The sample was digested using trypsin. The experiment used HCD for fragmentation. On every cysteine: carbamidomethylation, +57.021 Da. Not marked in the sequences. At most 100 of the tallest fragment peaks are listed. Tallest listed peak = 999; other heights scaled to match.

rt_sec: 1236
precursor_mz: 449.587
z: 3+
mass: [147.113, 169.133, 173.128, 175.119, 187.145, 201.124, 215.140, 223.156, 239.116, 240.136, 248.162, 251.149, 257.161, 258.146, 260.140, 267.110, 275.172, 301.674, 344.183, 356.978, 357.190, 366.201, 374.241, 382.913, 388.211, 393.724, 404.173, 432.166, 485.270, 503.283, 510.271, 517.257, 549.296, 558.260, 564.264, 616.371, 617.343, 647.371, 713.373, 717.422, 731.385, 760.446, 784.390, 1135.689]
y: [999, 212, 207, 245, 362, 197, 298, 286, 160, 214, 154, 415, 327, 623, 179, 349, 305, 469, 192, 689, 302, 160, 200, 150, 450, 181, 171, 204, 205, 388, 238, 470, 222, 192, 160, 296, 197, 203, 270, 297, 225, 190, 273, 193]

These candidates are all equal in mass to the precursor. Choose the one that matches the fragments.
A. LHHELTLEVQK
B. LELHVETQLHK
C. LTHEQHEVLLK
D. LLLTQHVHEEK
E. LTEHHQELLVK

Candidate A. Ion types: b and y; matched: 12 for A, 2 for B, 4 for C, 2 for D and 4 for E.

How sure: high
Peaks accounted for:
  147.113 y1
  275.172 y2
  374.241 y3
  503.283 y4
  616.371 y5
  717.422 y6
  617.343 y10^2
  251.149 b2
  388.211 b3
  517.257 b4
  731.385 b6
  366.201 b6^2
  257.161 y2-H2O
  258.146 y2-NH3
  485.270 y4-H2O
  713.373 b6-H2O
  357.190 b6-H2O^2
  223.156 a2
  187.145 internal-LT-CO
  215.140 internal-LT
  239.116 internal-HE-CO
  267.110 internal-HE
  344.183 internal-ELT
  404.173 internal-HHE